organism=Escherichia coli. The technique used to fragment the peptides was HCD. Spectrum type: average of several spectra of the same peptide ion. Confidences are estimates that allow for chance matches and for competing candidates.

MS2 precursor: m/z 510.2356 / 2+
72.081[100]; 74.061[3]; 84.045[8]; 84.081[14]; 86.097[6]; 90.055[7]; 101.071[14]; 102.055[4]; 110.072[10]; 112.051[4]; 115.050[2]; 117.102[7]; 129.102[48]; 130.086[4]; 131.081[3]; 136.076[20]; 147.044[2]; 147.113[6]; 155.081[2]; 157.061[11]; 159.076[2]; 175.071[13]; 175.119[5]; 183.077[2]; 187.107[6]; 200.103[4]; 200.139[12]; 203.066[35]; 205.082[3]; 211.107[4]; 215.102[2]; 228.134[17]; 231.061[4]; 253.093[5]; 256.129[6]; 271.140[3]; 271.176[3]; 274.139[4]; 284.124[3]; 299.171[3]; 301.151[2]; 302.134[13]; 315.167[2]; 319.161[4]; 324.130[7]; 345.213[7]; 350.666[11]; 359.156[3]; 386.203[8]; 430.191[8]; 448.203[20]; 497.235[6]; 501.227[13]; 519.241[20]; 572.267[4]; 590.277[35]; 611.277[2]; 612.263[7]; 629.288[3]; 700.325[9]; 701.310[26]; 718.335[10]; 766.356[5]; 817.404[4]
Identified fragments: imm V at 72.081 | b2 at 203.066 | y6 at 590.277 | y7-NH3 at 701.310 | y5 at 519.241 | y4 at 448.203 | int. VQ at 228.134 | imm K-NH3 at 84.081 | imm Q at 101.071 | a2 at 175.071 | b5 at 501.227 | b3 at 302.134 | int. AK at 200.139 | y7-H2O 2+ at 350.666 | y7 at 718.335 | y7-H2O at 700.325 | imm Q-NH3 at 84.045 | b4 at 430.191 | int. AAKD at 386.203 | y1 at 90.055 | int. DV-CO at 187.107 | y8 at 817.404 | a3 at 274.139 | int. QA at 200.103 | b6 at 572.267 | int. DD at 231.061 | int. QAA at 271.140 | int. AAK at 271.176 | int. KDD at 359.156 | b3-H2O at 284.124 | y2 at 205.082 | int. VQA at 299.171 | int. AKD at 315.167 | int. DV at 215.102
First choice: SDVQAAKDDA (prob. 0.99)
Chemical formula: C40H66N12O19
Monoisotopic mass: 1018.4567 Da
Bond coverage: 7 of 9
Order not fixed by the main ion series: S1-D2, K7-D8